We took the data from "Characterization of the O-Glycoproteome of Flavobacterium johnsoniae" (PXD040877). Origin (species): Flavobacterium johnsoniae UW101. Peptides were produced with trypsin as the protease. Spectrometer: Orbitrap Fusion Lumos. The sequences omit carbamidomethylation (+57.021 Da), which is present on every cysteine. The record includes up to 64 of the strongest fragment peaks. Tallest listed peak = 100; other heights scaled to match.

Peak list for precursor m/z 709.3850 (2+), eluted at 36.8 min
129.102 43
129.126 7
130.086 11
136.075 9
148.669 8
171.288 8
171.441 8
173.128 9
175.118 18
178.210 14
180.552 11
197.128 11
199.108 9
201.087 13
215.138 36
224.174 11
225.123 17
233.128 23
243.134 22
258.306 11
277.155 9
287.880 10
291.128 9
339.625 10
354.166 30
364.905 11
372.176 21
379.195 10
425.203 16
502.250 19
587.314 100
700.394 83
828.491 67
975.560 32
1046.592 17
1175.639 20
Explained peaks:
ion	m/z
y1 +R	175.118
y5	587.314
y6 +L	700.394
y7 +K	828.491
y8 +F	975.560
y9 +A	1046.592
y10 +E	1175.639
b2 +EL	243.134
b3 +E	372.176
b2-H2O	225.123
b3-H2O	354.166
b4-H2O	425.203
a2	215.138
int PV	197.128
int EA	201.087
Top hit: ELEAFKLPVSER
Probability correct: 99%
Close rivals: none close
PTMs: none
Monoisotopic mass: 1416.7613 Da
Mass error: -4.1 ppm
Explained intensity: 66%
Backbone bonds with an ion: 7 of 11
Source protein: Alpha-glycosyltransferase-like protein Glycosyltransferase family 4 (Fjoh_0312, A5FN63)
Residues: 189-200
Organism: Flavobacterium johnsoniae
Precursor neutral mass: 1416.755 Da
Stretches of unproven order: E1-L2, P8-E11